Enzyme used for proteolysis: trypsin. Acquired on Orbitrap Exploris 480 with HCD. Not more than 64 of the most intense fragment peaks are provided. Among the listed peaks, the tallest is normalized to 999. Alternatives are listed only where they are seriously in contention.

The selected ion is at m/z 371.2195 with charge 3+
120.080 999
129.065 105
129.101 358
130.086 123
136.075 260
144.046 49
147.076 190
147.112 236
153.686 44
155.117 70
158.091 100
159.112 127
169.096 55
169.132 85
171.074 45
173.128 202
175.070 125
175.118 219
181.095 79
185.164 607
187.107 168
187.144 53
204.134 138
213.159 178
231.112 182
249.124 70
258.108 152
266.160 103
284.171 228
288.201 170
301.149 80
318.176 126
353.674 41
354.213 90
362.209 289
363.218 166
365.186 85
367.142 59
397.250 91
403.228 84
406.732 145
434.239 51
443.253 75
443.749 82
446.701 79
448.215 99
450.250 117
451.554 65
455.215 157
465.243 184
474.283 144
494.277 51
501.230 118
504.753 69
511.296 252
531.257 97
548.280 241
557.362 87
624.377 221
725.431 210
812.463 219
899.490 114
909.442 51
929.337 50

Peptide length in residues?
Its length is 10 residues.

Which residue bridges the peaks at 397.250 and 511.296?
Measured gap 114.046 versus residue mass 114.043: a match to asparagine (N).

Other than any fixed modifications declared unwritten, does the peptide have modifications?
No modification to report.

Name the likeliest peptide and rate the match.
IVSSTLNLHK
Match confidence: high, 99%

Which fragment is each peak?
[(129.101, "y(1)-H2O"), (130.086, "y(1)-NH3"), (147.112, "y(1)"), (185.164, "a(2)"), (213.159, "b(2)"), (266.160, "y(2)-H2O"), (284.171, "y(2)"), (354.213, "y(6)-H2O++"), (363.218, "y(6)++"), (397.250, "y(3)"), (406.732, "y(7)++"), (450.250, "y(8)++"), (494.277, "y(4)-NH3"), (511.296, "y(4)"), (624.377, "y(5)"), (725.431, "y(6)"), (812.463, "y(7)"), (899.490, "y(8)")]

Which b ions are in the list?
b2.

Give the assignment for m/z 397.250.
Identity of m/z 397.250: y(3) - the last 3 residues (LHK), charge 1+.

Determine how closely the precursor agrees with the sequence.
Against the calculated m/z of 371.2205, the error is -2.7 ppm.

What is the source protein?
Citramalyl-CoA lyase, mitochondrial (C01G10.7, Q93167), residues 166 to 175.